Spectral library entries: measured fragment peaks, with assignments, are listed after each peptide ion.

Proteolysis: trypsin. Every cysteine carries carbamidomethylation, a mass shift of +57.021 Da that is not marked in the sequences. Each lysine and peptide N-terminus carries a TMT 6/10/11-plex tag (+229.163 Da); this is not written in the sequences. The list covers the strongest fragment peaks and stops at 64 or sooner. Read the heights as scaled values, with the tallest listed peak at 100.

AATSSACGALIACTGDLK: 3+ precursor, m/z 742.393
115.049 , 10
116.068 , 17
132.099 , 10
133.041 , 72 [Imm-C(cam)]
133.058 , 12
143.082 , 13
157.096 , 18
157.132 , 16
159.077 , 10
171.074 , 25
175.117 , 60
176.102 , 10
176.161 , 13
188.157 , 22
199.105 , 19
230.170 , 29 [tag ion]
287.198 , 18
324.685 , 13
342.130 , 11
358.262 , 12 [y1-H2O]
376.274 , 32 [y1]
408.235 , 11
416.229 , 18
422.721 , 16
440.290 , 10
443.278 , 14
462.249 , 11
468.219 , 16
489.357 , 28 [y2]
503.747 , 39
504.741 , 23
523.338 , 12
556.358 , 19
560.789 , 14
587.419 , 11
661.402 , 37 [y4]
669.444 , 50
701.292 , 13
711.436 , 13
716.317 , 55
718.395 , 20 [b6]
720.403 , 12
720.816 , 12
721.922 , 16
733.390 , 12
734.905 , 24
740.510 , 12
744.458 , 55
762.453 , 54 [y5]
768.518 , 100
815.387 , 20
879.435 , 16
922.481 , 34 [y6]
924.483 , 12
935.441 , 19 [b8]
993.519 , 66 [y7]
994.620 , 16
1006.479 , 40 [b9]
1098.574 , 15
1109.629 , 12
1109.653 , 12
1110.624 , 13
1119.570 , 17 [b10]
1327.706 , 15
Probability: 99%

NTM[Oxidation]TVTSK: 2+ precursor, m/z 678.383
114.117 , 1
144.069 , 1
146.055 , 1
156.119 , 2
172.070 , 1
175.118 , 2
176.157 , 3
188.158 , 5
230.169 , 9 [tag ion]
273.210 , 7
284.172 , 1
316.218 , 2 [a1]
344.211 , 3 [b1]
376.273 , 2 [y1]
417.266 , 2 [a2]
445.259 , 4 [b2]
463.303 , 2 [y2]
485.186 , 1
564.353 , 7 [y3]
565.367 , 1
592.294 , 3 [b3]
624.867 , 1
632.283 , 1
635.922 , 1
637.374 , 2
637.781 , 1
637.868 , 7
645.800 , 7
645.878 , 6
646.297 , 8
646.339 , 2
646.362 , 2
646.383 , 100 [prec-CH4SO^2+]
648.358 , 1
656.869 , 1
656.888 , 2
663.422 , 4 [y4]
669.377 , 1 [prec-H2O^2+]
669.869 , 4 [prec-NH3^2+]
670.360 , 2
670.382 , 2
670.872 , 4
674.405 , 2
693.339 , 1 [b4]
728.408 , 2 [b5-CH4SO]
764.466 , 2 [y5]
765.478 , 2
769.281 , 1
772.436 , 3
776.377 , 2
792.412 , 2 [b5]
820.483 , 1
821.487 , 5
847.504 , 2 [y6-CH4SO]
886.490 , 1
916.488 , 1 [b7-CH4SO]
948.550 , 2 [y7-CH4SO]
980.484 , 1 [b7]
1062.593 , 1
1134.631 , 3
1136.637 , 3
1197.635 , 1
1198.629 , 4
1199.660 , 1
Probability: 99%

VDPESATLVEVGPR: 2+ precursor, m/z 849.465
154.085 , 6
157.107 , 12 [y1-H2O]
158.138 , 6
159.068 , 6
175.117 , 20 [y1]
175.155 , 15
185.090 , 11
186.154 , 5
213.122 , 6
230.170 , 16 [tag ion]
301.240 , 10 [a1]
312.175 , 5
319.174 , 8
329.237 , 31 [b1]
374.165 , 5
428.260 , 31 [y4]
444.263 , 100 [b2]
455.174 , 5
508.765 , 5
512.826 , 6
540.277 , 7 [y5-NH3]
553.313 , 5
557.298 , 5 [y5]
558.307 , 7
568.786 , 7
604.200 , 6
607.202 , 5
610.284 , 8
648.832 , 6
670.358 , 16 [b4]
680.862 , 5
710.826 , 6
716.342 , 6
740.911 , 5
757.392 , 10 [b5]
771.909 , 5
790.858 , 5
816.919 , 6
816.951 , 5
817.438 , 7
818.399 , 6
818.932 , 6
818.945 , 5
822.497 , 5
828.450 , 14
828.753 , 5
828.966 , 8
839.436 , 6
839.450 , 7
852.857 , 5
914.354 , 6
929.485 , 6
930.478 , 6
931.475 , 9
983.493 , 5
1029.571 , 5
1042.557 , 7 [b8]
1142.617 , 8
1254.663 , 20 [y12]
1255.672 , 28 [y12 13C]
1270.665 , 5 [b10]
1271.679 , 6 [b10 13C]
1369.737 , 10 [b11]
1370.702 , 12
Probability: 99%

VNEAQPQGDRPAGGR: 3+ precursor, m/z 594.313
112.086 , 19 [Imm-R-NH3]
115.085 , 20
141.101 , 15 [internal PA-CO]
143.117 , 12
144.114 , 15
157.108 , 12 [y1-H2O]
158.091 , 27 [y1-NH3]
169.097 , 10 [internal PA]
171.112 , 7
172.111 , 26
173.090 , 7
175.118 , 61 [y1]
176.158 , 20
181.061 , 6
181.096 , 16
183.076 , 10
188.158 , 23
198.122 , 19 [internal QP-CO]
199.068 , 7
200.102 , 13 [internal AQ]
209.091 , 16
216.097 , 21 [internal NE-CO]
226.082 , 8 [internal NE-H2O]
226.119 , 23 [internal QP]
229.130 , 15 [y5^2+]
230.169 , 100 [tag ion]
244.092 , 25 [internal NE]
307.180 , 18 [y6^2+]
440.225 , 9 [y5-NH3]
443.280 , 17 [b2]
457.249 , 35 [y5]
497.245 , 16 [y10-NH3^2+]
505.761 , 12 [y10^2+]
544.329 , 16 [a3]
572.322 , 57 [b3]
588.307 , 16 [prec-H2O^3+]
588.637 , 26 [prec-NH3^3+]
596.325 , 7 [y6-NH3]
605.308 , 26 [y12^2+]
613.350 , 10 [y6]
614.355 , 10
643.360 , 60 [b4]
649.347 , 8
660.386 , 11
662.844 , 12 [b10^2+]
669.826 , 7 [y13^2+]
726.853 , 27 [y14^2+]
743.422 , 19 [a5]
768.373 , 33 [y8-NH3]
771.418 , 46 [b5]
776.381 , 11
803.389 , 10
803.897 , 20 [b14^2+]
811.902 , 46
812.403 , 73
812.905 , 82
826.399 , 6
855.412 , 6
879.406 , 15
896.430 , 18 [y9-NH3]
950.478 , 7
968.490 , 7
993.482 , 46 [y10-NH3]
1010.508 , 8 [y10]
Probability: 99%

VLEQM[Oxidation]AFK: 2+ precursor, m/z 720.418
120.080 , 2 [Imm-F]
156.121 , 2
158.131 , 2
173.148 , 6
175.155 , 4
186.152 , 1
188.157 , 2
202.176 , 2
230.169 , 41 [tag ion]
273.212 , 2
301.242 , 5 [a1]
329.237 , 5 [b1]
376.274 , 3 [y1]
442.321 , 3 [b2]
523.341 , 4 [y2]
543.367 , 1 [a3]
544.372 , 1
571.362 , 6 [b3]
594.378 , 4 [y3]
614.404 , 1
645.398 , 1
645.894 , 5
671.426 , 3 [a4]
674.908 , 5
677.417 , 3 [y4-CH4SO]
679.907 , 2
680.405 , 2
687.917 , 7
688.418 , 100 [prec-CH4SO^2+]
699.418 , 4 [b4]
711.413 , 4 [prec-H2O^2+]
711.911 , 4 [prec-NH3^2+]
712.905 , 5
741.416 , 2 [y4]
782.457 , 1 [b5-CH4SO]
788.446 , 1
805.473 , 3 [y5-CH4SO]
853.494 , 2 [b6-CH4SO]
869.470 , 2 [y5]
934.518 , 2 [y6-CH4SO]
946.552 , 2
998.514 , 1 [y6]
1047.598 , 3 [y7-CH4SO]
1048.604 , 3 [y7-CH4SO 13C]
1111.601 , 3 [y7]
1217.698 , 1
1218.710 , 3
1220.707 , 3
1221.714 , 4
1282.708 , 2
1283.696 , 2
1284.722 , 2
1285.714 , 3
Probability: 99%

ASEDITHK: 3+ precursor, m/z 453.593
110.070 , 59 [Imm-H]
122.070 , 3
132.070 , 3
136.048 , 2
138.064 , 2
141.062 , 2
147.110 , 2
148.087 , 2
155.091 , 3
156.076 , 12
156.120 , 2
158.130 , 4
159.075 , 3
166.060 , 5
166.095 , 2
167.091 , 13
171.076 , 2
173.148 , 3
175.156 , 6
186.152 , 4
188.159 , 13
189.085 , 6 [internal SE-CO]
193.107 , 6
195.086 , 4
199.070 , 2 [internal SE-H2O]
201.122 , 5
211.118 , 3 [internal TH-CO]
217.081 , 2 [internal SE]
219.149 , 4
220.149 , 3
221.104 , 3 [internal TH-H2O]
222.086 , 2
222.157 , 2
230.169 , 32 [tag ion]
239.111 , 3 [internal TH]
257.170 , 6 [y2^2+]
273.209 , 4 [a1]
301.205 , 4 [b1]
330.269 , 2
356.207 , 2
359.217 , 2
360.243 , 4 [a2]
376.273 , 35 [y1]
386.260 , 2
388.238 , 6 [b2]
489.284 , 6 [a3]
499.269 , 2 [b3-H2O]
513.332 , 27 [y2]
517.280 , 21 [b3]
560.323 , 15
570.357 , 3
596.370 , 2 [y3-H2O]
601.323 , 2
614.296 , 3 [b4-H2O]
614.381 , 15 [y3]
631.306 , 6
632.307 , 100 [b4]
717.395 , 4 [a5]
727.463 , 2 [y4]
745.391 , 14 [b5]
802.421 , 2
818.447 , 2 [a6]
828.427 , 5 [b6-H2O]
846.437 , 5 [b6]
Probability: 99%